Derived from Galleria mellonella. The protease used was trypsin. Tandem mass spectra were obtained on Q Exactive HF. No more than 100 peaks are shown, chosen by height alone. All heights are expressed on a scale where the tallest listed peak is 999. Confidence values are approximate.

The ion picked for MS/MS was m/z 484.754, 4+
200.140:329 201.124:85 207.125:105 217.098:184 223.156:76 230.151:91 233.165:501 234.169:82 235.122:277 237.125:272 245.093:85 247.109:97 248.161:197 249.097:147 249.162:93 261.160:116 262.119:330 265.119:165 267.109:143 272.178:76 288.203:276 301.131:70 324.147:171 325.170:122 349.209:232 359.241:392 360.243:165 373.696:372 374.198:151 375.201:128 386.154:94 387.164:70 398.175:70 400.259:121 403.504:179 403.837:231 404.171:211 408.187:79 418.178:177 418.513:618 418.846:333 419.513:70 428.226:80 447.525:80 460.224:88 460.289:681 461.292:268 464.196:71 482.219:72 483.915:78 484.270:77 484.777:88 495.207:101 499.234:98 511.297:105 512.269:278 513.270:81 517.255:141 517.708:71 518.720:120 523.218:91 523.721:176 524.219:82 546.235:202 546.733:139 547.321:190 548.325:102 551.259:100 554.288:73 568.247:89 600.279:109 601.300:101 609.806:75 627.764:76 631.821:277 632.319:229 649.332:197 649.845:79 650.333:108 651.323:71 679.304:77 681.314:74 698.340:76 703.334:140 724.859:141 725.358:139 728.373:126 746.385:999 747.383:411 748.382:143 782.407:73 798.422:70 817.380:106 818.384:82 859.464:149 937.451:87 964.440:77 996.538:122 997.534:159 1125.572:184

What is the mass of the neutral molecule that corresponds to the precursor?
The value is 1934.987 Da, the product of (m/z − 1.00728) and 4.

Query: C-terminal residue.
The residue is lysine (K).

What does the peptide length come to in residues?
The peptide has 15 residues.

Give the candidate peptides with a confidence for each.
1. LFNLWHEHLPHYTTK (prob. 0.99)

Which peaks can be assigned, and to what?
230.151 -> y2-H2O, 233.165 -> a2, 234.169 -> a2 isotope, 248.161 -> y2, 261.160 -> b2, 325.170 -> y5^2, 349.209 -> y3, 373.696 -> y6^2, 374.198 -> y6^2 isotope, 375.201 -> int FNL, 404.171 -> int HEH, 499.234 -> int PHYT, 512.269 -> y4, 513.270 -> y4 isotope, 517.255 -> int HEHL, 554.288 -> y9-H2O^2, 600.279 -> int PHYTT, 631.821 -> y10^2, 632.319 -> y10^2 isotope, 649.332 -> y5, 650.333 -> y5 isotope, 724.859 -> y11^2, 725.358 -> y11^2 isotope, 728.373 -> y6-H2O, 746.385 -> y6, 747.383 -> y6 isotope, 748.382 -> y6 2nd isotope, 859.464 -> y7, 996.538 -> y8, 1125.572 -> y9

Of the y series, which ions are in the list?
y2, y3, y4, y5, y6, y7, y8, y9, y10 and y11.

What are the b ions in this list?
b2.

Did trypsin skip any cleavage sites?
None were missed.

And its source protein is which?
Acidic juvenile hormone-suppressible protein 1 (LOC113516266, A0ABM3N002), residues 436 to 450 (shared; other genes: 1).